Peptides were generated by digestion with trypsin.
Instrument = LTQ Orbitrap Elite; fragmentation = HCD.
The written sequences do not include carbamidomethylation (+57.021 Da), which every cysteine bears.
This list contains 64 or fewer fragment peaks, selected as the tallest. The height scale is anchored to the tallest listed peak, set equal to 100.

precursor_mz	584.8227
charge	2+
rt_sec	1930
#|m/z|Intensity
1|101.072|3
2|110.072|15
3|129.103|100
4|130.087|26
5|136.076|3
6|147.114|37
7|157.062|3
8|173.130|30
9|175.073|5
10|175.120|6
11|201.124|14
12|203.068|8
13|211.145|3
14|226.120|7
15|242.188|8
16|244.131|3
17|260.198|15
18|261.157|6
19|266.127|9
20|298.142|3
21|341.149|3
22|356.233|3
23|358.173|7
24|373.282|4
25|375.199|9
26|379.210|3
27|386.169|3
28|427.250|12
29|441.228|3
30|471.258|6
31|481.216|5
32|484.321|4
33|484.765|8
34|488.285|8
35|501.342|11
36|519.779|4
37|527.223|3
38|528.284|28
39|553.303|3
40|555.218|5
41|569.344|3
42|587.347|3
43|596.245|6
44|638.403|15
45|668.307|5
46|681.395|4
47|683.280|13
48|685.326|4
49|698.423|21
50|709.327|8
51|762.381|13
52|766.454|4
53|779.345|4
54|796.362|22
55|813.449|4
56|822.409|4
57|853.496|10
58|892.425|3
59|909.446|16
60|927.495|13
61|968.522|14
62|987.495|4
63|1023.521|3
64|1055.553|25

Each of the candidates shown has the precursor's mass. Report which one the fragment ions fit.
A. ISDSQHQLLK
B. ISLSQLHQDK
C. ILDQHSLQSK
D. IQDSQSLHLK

Which one? A, ISDSQHQLLK. Totals of matched b and y ions: 15 for A, 6 for B, 3 for C and 6 for D.

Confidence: 99%
Assigned peaks:
* 129.10 = y1-18
* 147.11 = y1
* 173.13 = a2
* 528.28 = y9^2+
* 130.09 = y1-17
* 1055.55 = y9
* 796.36 = b7
* 909.45 = b8
* 638.40 = y5
* 110.07 = immonium H
* 260.20 = y2
* 968.52 = y8
* 201.12 = b2
* 427.25 = y7^2+
* 501.34 = y4
* 853.50 = y7
* 266.13 = internal QH
* 484.77 = y8^2+
* 203.07 = internal SD
* 668.31 = b6
* 175.07 = internal SD-28
* 481.22 = internal SQHQ
* 373.28 = y3
* 484.32 = y4-17
* 101.07 = immonium Q
* 298.14 = b3-18
* 892.43 = b8-17
* 379.21 = internal HQL
Probable second peptide in the scan: IKNDPILNNK (2+), giving b2 242.19, y2 261.16, b3 356.23, y3 375.20, b4 471.26, y4 488.29, b6 681.40, y6 698.42, y7 813.45, y8 927.50